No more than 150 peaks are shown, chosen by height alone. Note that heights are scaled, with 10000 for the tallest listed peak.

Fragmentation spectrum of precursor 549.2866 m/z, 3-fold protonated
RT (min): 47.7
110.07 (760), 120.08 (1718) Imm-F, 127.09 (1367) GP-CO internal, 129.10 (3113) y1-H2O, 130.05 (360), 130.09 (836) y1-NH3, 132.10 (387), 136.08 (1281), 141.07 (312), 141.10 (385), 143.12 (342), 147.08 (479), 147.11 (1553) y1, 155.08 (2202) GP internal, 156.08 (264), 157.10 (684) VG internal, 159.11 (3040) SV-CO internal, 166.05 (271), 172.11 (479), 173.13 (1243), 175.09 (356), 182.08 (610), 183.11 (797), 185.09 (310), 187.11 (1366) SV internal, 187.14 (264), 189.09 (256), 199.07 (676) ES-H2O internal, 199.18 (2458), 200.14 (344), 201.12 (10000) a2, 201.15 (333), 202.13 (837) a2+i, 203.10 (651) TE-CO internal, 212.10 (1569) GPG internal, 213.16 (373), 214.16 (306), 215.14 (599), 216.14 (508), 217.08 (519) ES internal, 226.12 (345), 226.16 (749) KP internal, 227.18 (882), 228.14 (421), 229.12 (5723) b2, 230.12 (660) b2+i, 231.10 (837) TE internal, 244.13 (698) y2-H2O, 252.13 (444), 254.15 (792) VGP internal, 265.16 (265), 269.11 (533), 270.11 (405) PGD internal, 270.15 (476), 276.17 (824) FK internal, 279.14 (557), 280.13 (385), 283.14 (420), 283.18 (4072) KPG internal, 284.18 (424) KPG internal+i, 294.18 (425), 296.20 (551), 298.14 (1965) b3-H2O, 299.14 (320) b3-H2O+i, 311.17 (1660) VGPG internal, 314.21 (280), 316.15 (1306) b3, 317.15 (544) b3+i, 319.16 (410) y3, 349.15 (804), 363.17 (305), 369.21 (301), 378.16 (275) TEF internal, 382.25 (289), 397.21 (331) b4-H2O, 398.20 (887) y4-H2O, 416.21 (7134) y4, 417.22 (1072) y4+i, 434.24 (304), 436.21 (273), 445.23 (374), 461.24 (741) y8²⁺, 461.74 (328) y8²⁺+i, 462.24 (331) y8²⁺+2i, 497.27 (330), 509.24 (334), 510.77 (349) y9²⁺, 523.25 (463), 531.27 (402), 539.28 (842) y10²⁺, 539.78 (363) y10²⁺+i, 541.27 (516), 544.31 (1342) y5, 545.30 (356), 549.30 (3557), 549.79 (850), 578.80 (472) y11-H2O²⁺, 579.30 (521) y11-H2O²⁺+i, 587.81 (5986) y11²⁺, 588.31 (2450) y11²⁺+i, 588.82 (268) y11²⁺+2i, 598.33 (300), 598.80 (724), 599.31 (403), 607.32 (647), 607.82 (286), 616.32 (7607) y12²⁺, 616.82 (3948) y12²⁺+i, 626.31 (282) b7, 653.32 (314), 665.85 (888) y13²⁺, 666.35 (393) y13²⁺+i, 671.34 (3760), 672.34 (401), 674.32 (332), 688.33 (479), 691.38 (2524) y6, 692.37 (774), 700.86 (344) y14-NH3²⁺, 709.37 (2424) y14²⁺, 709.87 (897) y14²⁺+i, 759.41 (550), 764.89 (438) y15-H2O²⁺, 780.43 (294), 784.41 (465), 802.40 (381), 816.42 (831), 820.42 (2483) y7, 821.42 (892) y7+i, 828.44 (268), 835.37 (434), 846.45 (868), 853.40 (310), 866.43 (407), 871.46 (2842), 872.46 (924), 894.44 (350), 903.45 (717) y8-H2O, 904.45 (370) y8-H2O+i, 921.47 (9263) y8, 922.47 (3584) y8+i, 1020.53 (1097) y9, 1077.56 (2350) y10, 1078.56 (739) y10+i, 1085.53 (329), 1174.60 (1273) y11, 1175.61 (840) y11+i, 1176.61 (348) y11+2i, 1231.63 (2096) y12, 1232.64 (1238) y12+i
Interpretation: VESVGPGVTEFKPGDK
How sure: confident
Lower-ranked matches: none close
Mods: none | Elemental formula: C73H116N18O25 | Theoretical neutral mass: 1644.8359 Da | Share of listed intensity explained: 72% | Backbone bonds with an ion: 13 of 15 | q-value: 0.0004 | From protein: Alcohol dehydrogenase 8b isoform X1 (adh8b, A0AC58H0Q9) | Protein positions: 75-90 | Taxon: Danio rerio | Measured neutral mass: 1644.838 Da | Stretches of unproven order: V1-E2, G14-D15

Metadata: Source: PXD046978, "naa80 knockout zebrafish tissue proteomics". Material from Danio rerio was analysed. Digestion enzyme: trypsin. The spectra come from Orbitrap Exploris 480, and fragmentation was by HCD.